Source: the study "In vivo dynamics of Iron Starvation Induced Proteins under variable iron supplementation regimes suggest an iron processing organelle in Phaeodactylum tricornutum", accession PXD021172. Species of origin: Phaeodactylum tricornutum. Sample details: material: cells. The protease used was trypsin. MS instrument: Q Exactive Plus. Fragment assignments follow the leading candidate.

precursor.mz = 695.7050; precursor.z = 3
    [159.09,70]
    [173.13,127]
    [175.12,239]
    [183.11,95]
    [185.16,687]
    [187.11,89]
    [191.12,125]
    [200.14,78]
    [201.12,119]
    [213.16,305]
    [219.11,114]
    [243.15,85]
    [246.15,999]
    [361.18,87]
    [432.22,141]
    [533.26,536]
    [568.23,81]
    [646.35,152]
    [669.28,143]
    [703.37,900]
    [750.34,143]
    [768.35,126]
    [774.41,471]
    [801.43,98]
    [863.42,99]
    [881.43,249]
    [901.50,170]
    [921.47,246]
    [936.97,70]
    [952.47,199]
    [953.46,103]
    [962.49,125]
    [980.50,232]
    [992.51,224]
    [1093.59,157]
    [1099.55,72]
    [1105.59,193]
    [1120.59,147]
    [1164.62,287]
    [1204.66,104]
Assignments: 246.15 [y2] | 703.37 [y7] | 185.16 [a2] | 533.26 [y5] | 774.41 [y8] | 213.16 [b2] | 1164.62 [b11] | 881.43 [b8] | 921.47 [y9] | 175.12 [y1] | 980.50 [b9] | 992.51 [y10] | 1105.59 [y11] | 1093.59 [b10] | 646.35 [y6] | 432.22 [y4] | 173.13 [internal SI-CO] | 191.12 [internal AF-CO] | 962.49 [b9-H2O] | 201.12 [internal SI] | 219.11 [internal AF] | 1204.66 [y12] | 863.42 [b8-H2O] | 183.11 [internal SI-H2O] | 187.11 [internal VS] | 361.18 [y3] | 936.97 [y18²⁺]
Peptide candidates:
#1 IVSIDDHTVLAFAGLTADAR (99%)
Modifications: none
Molecular formula: C92H149N25O30
Calculated mass: 2084.0902 Da
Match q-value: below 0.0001
Species: Phaeodactylum tricornutum
Measured neutral mass: 2084.093 Da